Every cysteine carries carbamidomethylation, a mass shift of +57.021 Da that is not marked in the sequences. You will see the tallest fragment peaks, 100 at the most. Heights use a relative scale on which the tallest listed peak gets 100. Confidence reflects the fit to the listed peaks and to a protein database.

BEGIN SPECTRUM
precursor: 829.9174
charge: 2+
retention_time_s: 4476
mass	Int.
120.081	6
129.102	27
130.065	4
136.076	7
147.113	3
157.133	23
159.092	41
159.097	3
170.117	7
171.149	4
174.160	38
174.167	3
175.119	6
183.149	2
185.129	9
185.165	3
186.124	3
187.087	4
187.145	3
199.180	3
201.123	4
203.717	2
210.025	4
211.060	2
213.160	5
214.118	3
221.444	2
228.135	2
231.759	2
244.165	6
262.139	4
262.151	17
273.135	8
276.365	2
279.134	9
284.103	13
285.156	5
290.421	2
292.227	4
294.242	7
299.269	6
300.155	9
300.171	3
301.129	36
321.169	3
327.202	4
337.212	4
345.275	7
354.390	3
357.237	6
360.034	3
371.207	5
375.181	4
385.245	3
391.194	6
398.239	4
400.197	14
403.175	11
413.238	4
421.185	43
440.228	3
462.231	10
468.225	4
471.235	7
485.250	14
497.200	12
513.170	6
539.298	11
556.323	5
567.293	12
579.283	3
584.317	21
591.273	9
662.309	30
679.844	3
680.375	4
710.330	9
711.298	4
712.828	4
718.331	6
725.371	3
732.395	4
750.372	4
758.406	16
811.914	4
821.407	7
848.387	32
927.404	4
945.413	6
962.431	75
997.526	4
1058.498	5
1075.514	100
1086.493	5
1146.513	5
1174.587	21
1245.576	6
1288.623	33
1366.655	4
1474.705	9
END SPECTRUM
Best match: AIWNVINWAEAESR
Confidence: high
Modified residues: none | Theoretical neutral mass: 1657.8213 Da | Precursor mass error: -0.6 ppm | Cleavages seen: 12 of 13 | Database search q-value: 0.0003 | From protein: Superoxide dismutase (SOD3, A0A1D8PQH5) | Protein positions: 190-203
Fragment assignments: 157.133 -> a2 | 159.092 -> immonium W | 175.119 -> y1 | 185.129 -> b2 | 185.165 -> int VI-CO | 186.124 -> int NV-CO | 213.160 -> int VI | 214.118 -> int NV | 228.135 -> int IN | 262.151 -> y2 | 273.135 -> int WN-CO | 300.171 -> int IW | 301.129 -> int WN | 327.202 -> int NVI | 371.207 -> b3 | 391.194 -> y3 | 400.197 -> int WNV | 462.231 -> y4 | 468.225 -> b4-NH3 | 485.250 -> b4 | 556.323 -> a5 | 567.293 -> b5-NH3 | 579.283 -> y10-NH3++ | 584.317 -> b5 | 591.273 -> y5 | 662.309 -> y6 | 680.375 -> b6-NH3 | 821.407 -> precursor-NH3++ | 848.387 -> y7 | 945.413 -> y8-NH3 | 962.431 -> y8 | 997.526 -> b8 | 1058.498 -> y9-NH3 | 1075.514 -> y9 | 1174.587 -> y10 | 1288.623 -> y11 | 1474.705 -> y12

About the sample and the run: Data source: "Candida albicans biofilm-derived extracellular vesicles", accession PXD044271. The sample derives from Candida albicans. Biofilm EVs (20 µg protein) lysed in SDS with sonication, TCA precipitated, SP3 bead cleanup, DTT/IAA, Trypsin/Lys-C digestion; nanoLC (PepMap C18) coupled to Q Exactive, data-dependent MS/MS, Mascot search against Swiss-Prot Fungi. Recorded for this sample: strain: SC5314; material: biofilm-derived extracellular vesicles; medium: RPMI 1640 with HEPES; time: 48 h biofilm growth. Digestion: trypsin. The spectra were recorded on Q Exactive HF.